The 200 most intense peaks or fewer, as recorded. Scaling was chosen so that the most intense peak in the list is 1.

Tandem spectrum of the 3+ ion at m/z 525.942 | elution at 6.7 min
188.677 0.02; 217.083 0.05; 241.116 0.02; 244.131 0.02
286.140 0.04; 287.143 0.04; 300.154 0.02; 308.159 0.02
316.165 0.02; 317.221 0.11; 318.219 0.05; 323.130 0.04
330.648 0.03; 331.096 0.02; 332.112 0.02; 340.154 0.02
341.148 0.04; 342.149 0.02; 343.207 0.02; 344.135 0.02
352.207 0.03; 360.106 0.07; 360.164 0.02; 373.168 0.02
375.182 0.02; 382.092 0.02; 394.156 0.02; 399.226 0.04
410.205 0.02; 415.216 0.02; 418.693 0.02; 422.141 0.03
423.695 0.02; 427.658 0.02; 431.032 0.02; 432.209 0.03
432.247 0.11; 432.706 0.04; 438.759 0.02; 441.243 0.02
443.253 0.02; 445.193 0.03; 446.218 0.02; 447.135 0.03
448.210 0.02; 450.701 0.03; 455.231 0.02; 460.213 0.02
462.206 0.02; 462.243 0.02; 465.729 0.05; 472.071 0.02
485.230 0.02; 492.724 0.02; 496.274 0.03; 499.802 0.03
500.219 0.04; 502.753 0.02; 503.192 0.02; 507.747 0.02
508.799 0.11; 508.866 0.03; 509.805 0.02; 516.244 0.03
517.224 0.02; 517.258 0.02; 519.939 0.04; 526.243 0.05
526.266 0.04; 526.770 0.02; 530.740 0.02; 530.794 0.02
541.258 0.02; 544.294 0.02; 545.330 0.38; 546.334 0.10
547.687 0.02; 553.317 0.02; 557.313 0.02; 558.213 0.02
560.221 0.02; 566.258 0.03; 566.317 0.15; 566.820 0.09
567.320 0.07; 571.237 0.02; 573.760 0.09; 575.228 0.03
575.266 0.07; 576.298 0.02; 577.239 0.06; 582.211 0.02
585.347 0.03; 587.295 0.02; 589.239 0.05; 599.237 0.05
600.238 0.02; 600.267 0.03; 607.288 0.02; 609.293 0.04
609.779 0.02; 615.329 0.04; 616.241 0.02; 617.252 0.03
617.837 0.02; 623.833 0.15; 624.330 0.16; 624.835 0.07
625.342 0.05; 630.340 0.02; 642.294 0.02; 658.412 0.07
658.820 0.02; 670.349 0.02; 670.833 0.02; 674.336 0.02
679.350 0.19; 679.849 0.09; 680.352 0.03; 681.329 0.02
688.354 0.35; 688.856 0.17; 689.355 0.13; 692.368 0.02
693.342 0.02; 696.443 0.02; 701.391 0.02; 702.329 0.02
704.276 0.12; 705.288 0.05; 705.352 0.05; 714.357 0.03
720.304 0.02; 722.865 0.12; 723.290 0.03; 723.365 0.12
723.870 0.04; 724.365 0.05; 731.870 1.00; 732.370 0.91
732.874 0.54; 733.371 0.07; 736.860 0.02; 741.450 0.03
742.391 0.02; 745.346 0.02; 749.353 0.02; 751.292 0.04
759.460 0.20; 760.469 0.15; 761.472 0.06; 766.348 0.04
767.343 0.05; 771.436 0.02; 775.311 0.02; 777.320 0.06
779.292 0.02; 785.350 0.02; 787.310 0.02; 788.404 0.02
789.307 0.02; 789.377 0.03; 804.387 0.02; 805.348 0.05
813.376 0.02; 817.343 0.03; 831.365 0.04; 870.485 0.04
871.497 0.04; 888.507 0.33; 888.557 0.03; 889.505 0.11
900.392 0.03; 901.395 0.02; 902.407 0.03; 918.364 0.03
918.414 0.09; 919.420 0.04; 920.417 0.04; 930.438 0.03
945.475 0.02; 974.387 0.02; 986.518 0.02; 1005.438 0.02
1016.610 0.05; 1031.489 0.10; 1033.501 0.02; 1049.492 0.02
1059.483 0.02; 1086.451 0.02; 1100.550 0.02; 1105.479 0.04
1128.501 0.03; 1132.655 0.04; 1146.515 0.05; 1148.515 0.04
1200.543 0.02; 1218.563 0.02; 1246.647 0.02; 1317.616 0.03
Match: ISEDDKETILDAVK - 0.99
Modifications: none
Monoisotopic mass: 1574.8039 Da
Matched intensity: 66%
Bonds covered: 11 of 13
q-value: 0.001
Identified fragments:
m/z 217.083: internal SE
m/z 244.131: internal DK
m/z 286.140: internal DAV
m/z 300.154: internal LDA
m/z 317.221: y3+
m/z 332.112: internal SED
m/z 360.106: internal EDD
m/z 399.226: internal LDAV
m/z 415.216: y4-NH3+
m/z 432.247: y4+
m/z 443.253: internal TILD
m/z 445.193: b4+
m/z 447.135: internal SEDD
m/z 450.701: b8-H2O++
m/z 499.802: y9-H2O++
m/z 508.799: y9++
m/z 516.244: b9++
m/z 519.939: precursor-H2O+++
m/z 545.330: y5+
m/z 546.334: y5+ iso1
m/z 557.313: y10-H2O++
m/z 560.221: b5+
m/z 566.317: y10++
m/z 566.820: y10++ iso1
m/z 567.320: y10++ iso2
m/z 615.329: y11-NH3++
m/z 623.833: y11++
m/z 624.330: y11++ iso1
m/z 624.835: y11++ iso2
m/z 625.342: y11++ iso3
m/z 658.412: y6+
m/z 679.350: y12-H2O++
m/z 679.849: y12-H2O++ iso1
m/z 680.352: y12-H2O++ iso2
m/z 688.354: y12++
m/z 688.856: y12++ iso1
m/z 689.355: y12++ iso2
m/z 722.865: y13-H2O++
m/z 723.365: y13-H2O++ iso1
m/z 723.870: y13-H2O++ iso2
m/z 724.365: y13-H2O++ iso3
m/z 731.870: y13++
m/z 732.370: y13++ iso1
m/z 732.874: y13++ iso2
m/z 733.371: y13++ iso3
m/z 741.450: y7-H2O+
m/z 759.460: y7+
m/z 760.469: y7+ iso1
m/z 761.472: y7+ iso2
m/z 817.343: b7+
m/z 870.485: y8-H2O+
m/z 888.507: y8+
m/z 889.505: y8+ iso1
m/z 900.392: b8-H2O+
m/z 901.395: b8-H2O+ iso1
m/z 902.407: b8-H2O+ iso2
m/z 918.414: b8+
m/z 919.420: b8+ iso1
m/z 920.417: b8+ iso2
m/z 1016.610: y9+
m/z 1031.489: b9+
m/z 1246.647: y11+

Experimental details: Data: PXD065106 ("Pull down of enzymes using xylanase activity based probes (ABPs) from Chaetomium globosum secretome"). The material is from Chaetomium globosum. Protein digestion was performed with trypsin. Mass spectrometer: timsTOF HT.